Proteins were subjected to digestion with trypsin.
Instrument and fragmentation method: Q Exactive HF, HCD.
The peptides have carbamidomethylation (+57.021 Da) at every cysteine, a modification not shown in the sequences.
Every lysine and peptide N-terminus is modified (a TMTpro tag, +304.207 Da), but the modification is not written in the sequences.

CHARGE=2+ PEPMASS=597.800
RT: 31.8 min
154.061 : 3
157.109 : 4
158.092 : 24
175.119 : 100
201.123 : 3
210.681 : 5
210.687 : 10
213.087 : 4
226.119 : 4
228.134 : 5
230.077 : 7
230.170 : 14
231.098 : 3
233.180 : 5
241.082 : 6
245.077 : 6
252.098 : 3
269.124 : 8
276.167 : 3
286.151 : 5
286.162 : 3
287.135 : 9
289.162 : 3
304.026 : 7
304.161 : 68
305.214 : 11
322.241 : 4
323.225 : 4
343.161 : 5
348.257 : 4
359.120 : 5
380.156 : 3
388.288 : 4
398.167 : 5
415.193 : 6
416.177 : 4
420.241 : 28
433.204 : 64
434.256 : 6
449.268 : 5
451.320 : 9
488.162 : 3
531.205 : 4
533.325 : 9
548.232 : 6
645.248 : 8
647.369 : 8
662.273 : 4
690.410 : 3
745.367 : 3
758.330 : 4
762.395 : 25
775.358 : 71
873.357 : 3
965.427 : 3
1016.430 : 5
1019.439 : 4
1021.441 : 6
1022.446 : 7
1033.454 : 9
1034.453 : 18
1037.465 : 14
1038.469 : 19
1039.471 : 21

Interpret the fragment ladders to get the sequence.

Since the precursor at m/z 597.800 has charge 2+, its neutral mass is 1193.585 Da.

y series, C-terminal residue first, counted from water plus a proton (19.018):
y1 175.119: +156.101 = R
y2 304.161: +129.042 = E
y3 433.204: +129.043 = E
y4 548.232: +115.028 = D
y5 662.273: +114.041 = N
y6 775.358: +113.085 = L/I
From the last y ion to the intact peptide (MH+): 419.23 = D with the terminal +304.21

With a proton (1.007) as the starting point, the b ladder from the N-terminus reads:
b1 420.241: +419.234 = D with the terminal +304.21
b2 533.325: +113.084 = L/I
b3 647.369: +114.044 = N
b4 762.395: +115.026 = D
MH+ - H2O - last b ion: 414.19 = a stretch of undetermined residues

So the match is DLNDEER, and its mass works out to 1193.585 Da. Caveat: nothing in these steps tells L from I.

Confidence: 0.99
Annotated peaks: 157.109 -> y1-H2O, 158.092 -> y1-NH3, 175.119 -> y1, 228.134 -> int. LN, 230.077 -> int. ND, 245.077 -> int. DE, 286.151 -> y2-H2O, 287.135 -> y2-NH3, 304.161 -> y2, 305.214 -> intact tag, 343.161 -> int. LND, 359.120 -> int. NDE, 415.193 -> y3-H2O, 416.177 -> y3-NH3, 420.241 -> b1, 433.204 -> y3, 488.162 -> int. NDEE, 531.205 -> y4-NH3, 533.325 -> b2, 548.232 -> y4, 645.248 -> y5-NH3, 647.369 -> b3, 662.273 -> y5, 745.367 -> b4-NH3, 758.330 -> y6-NH3, 762.395 -> b4, 775.358 -> y6